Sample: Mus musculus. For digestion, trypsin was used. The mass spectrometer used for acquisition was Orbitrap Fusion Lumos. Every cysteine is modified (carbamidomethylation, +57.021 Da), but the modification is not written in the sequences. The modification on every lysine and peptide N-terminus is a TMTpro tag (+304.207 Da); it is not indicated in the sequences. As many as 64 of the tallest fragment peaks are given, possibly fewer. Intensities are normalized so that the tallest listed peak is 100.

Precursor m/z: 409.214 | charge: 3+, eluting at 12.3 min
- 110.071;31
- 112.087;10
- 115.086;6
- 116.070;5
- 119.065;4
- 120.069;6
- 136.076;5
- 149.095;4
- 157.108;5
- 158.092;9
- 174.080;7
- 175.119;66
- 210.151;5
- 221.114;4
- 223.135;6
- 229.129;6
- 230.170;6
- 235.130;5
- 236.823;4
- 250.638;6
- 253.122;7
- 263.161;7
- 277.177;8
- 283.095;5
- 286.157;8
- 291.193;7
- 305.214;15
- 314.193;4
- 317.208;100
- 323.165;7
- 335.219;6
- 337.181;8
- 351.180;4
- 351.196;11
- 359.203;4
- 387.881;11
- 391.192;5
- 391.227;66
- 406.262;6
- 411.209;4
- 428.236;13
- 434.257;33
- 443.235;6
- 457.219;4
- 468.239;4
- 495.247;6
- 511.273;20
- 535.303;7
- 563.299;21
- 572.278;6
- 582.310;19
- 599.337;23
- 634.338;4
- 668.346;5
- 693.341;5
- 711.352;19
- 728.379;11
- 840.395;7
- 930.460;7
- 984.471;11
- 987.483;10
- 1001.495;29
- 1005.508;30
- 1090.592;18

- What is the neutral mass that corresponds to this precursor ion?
  1224.620 Da, i.e. (m/z − 1.00728) × 3.

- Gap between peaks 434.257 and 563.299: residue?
  The match is glutamate (E): gap 129.042, residue mass 129.043.

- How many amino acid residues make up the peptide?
  7 amino acid residues.

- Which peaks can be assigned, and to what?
  175.119 = y1 +R | 223.135 = y3++ +NR | 434.257 = b1 +E | 563.299 = b2 +E | 634.338 = b3 +A | 157.108 = y1-H2O | 158.092 = y1-NH3 | 314.193 = y2-NH3 | 428.236 = y3-NH3 | 599.337 = y5-CH4SO | 728.379 = y6-CH4SO | 406.262 = a1 | 535.303 = a2 | 387.881 = prec-CH4SO+++ | 112.087 = imm(R-NH3) | 305.214 = intact tag

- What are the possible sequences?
  EEAM[Oxidation]NRR 95%

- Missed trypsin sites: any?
  1, located after R6.

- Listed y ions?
  y1 and y3.

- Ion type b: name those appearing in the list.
  b1, b2 and b3.

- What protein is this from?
  26S proteasome non-ATPase regulatory subunit 9 (Psmd9, Q9CR00), residues 117 to 123.